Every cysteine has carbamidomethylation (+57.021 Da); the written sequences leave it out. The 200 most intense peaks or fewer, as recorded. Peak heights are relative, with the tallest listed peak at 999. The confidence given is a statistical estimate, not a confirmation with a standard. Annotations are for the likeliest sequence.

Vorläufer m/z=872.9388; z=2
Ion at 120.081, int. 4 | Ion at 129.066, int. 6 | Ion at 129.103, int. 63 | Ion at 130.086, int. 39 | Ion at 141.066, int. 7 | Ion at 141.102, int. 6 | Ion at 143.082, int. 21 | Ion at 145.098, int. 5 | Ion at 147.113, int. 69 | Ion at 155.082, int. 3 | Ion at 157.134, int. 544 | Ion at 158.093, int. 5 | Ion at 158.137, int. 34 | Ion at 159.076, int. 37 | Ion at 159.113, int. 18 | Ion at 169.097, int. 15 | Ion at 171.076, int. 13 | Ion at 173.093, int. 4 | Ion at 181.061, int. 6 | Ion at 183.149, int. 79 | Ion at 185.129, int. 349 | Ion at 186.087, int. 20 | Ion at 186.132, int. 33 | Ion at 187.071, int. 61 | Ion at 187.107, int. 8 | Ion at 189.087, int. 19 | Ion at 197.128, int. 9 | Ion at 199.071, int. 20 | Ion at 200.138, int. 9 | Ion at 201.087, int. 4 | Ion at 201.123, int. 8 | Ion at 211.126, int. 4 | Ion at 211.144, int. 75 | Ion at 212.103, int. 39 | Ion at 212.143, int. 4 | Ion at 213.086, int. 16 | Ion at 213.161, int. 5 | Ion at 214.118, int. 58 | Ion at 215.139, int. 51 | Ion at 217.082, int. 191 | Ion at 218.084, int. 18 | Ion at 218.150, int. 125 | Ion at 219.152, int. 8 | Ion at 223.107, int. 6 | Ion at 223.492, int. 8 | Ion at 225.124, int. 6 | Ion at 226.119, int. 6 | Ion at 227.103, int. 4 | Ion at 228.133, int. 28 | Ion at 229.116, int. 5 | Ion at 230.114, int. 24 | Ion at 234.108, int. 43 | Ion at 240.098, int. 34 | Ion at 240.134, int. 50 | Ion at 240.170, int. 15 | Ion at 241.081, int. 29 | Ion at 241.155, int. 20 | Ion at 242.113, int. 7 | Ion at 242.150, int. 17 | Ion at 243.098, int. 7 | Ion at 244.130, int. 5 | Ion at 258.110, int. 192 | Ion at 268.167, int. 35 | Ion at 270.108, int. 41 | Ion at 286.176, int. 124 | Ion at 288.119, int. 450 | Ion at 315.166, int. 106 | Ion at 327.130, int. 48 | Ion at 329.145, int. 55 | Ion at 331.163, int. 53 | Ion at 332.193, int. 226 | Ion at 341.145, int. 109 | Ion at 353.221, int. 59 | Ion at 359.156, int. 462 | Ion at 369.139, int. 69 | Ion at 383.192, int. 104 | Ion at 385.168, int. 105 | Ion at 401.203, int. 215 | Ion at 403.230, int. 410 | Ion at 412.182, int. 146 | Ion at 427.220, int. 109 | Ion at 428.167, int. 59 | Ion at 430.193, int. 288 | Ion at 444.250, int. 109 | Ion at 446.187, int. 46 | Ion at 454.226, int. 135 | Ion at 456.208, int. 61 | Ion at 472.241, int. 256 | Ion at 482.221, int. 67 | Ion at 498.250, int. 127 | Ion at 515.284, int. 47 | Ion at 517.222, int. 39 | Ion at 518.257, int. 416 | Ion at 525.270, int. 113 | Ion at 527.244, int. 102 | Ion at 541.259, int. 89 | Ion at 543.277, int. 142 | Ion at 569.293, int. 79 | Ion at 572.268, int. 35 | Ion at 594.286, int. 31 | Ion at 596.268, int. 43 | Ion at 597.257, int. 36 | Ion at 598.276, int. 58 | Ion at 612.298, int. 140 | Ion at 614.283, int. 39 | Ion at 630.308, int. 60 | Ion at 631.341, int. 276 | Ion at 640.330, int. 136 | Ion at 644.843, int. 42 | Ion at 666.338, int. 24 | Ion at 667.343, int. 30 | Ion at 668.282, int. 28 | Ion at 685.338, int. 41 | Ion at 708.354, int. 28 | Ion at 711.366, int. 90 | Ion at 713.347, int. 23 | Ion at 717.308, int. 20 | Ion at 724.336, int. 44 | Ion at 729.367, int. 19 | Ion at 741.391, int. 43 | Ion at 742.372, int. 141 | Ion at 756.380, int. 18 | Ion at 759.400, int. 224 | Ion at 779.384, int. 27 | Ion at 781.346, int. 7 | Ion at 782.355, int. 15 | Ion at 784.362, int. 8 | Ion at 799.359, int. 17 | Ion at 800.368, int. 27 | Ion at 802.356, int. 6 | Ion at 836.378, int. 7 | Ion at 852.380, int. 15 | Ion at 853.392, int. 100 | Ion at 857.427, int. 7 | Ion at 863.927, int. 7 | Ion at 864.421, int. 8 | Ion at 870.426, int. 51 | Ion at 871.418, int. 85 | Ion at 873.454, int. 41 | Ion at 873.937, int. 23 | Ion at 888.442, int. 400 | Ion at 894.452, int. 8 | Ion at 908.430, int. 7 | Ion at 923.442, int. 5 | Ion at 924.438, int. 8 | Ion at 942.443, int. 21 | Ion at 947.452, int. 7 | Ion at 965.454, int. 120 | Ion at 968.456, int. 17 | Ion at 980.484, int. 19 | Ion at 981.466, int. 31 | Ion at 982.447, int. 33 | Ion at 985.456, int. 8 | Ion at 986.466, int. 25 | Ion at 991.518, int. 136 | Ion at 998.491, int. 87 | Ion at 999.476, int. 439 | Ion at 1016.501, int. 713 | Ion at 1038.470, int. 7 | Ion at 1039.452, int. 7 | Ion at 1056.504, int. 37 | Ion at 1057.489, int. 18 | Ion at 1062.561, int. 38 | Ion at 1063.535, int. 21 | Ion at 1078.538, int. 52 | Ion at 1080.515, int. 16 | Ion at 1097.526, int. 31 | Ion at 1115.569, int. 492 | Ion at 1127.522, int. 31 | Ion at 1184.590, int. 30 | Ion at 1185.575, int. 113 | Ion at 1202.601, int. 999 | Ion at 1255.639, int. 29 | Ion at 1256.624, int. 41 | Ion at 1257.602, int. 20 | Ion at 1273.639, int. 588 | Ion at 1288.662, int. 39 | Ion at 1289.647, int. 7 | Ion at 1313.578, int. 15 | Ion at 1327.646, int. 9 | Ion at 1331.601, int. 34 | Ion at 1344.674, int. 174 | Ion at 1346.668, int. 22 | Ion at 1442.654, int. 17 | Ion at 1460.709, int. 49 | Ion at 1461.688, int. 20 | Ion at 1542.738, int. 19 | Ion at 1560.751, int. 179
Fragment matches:
129.103  y1-H2O
130.086  y1-NH3
141.066  int AS-H2O
143.082  int AA
147.113  y1
157.134  a2
158.093  int AN-CO
158.137  a2 iso1
159.076  int AS
159.113  int SV-CO
169.097  int SV-H2O
185.129  b2
186.087  int AN
186.132  b2 iso1
187.071  int DA
187.107  int SV
189.087  int TD-CO
197.128  int IT-H2O
199.071  int TD-H2O
200.138  y2-H2O
201.123  y2-NH3
212.103  int AAS-H2O
215.139  int IT
217.082  int TD
218.084  int TD iso1
218.150  y2
219.152  y2 iso1
228.133  int VQ
229.116  int LD
230.114  int AAS
240.098  int QE-H2O
242.150  int QL
258.110  int QE
268.167  b3-H2O
270.108  int TDA-H2O
286.176  b3
288.119  int TDA
315.166  y3-NH3
332.193  y3
359.156  int TDAA
383.192  b4-H2O
401.203  b4
403.230  y4
454.226  b5-H2O
472.241  b5
515.284  a6
518.257  y5
525.270  b6-H2O
543.277  b6
612.298  b7-H2O
630.308  b7
631.341  y6
711.366  b8-H2O
741.391  y7-H2O
742.372  y7-NH3
759.400  y7
863.927  precursor-H2O^2+
864.421  precursor-H2O^2+ iso1
870.426  y8-H2O
888.442  y8
998.491  y9-H2O
999.476  y9-NH3
1016.501  y9
1115.569  y10
1184.590  y11-H2O
1185.575  y11-NH3
1202.601  y11
1255.639  y12-H2O
1273.639  y12
1327.646  y13-NH3
1344.674  y13
1542.738  y15-H2O
1560.751  y15
Interpretation: AITDAASVQEQLDANAK
Match probability: 0.99
Other possibilities: none found
Modifications: none
Formula: C72H121N21O29
Share of listed intensity explained: 71%
Backbone bonds with an ion: 15 of 16
Organism: Verticillium dahliae
Measured neutral mass: 1743.863 Da
Residues whose order the peaks leave open: A1-I2

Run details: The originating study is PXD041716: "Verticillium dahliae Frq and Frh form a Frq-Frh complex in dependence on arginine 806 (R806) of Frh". organism=Verticillium dahliae JR2. The sample: strain: JR2; material: mycelium; medium: simulated xylem medium; time: 2 days; extract: GFP pull-down eluate. Peptides were generated by digestion with trypsin. Instrument | Q Exactive HF. Peaks come from MaxQuant's processed lists, in which most multiply charged fragments are given as 1+.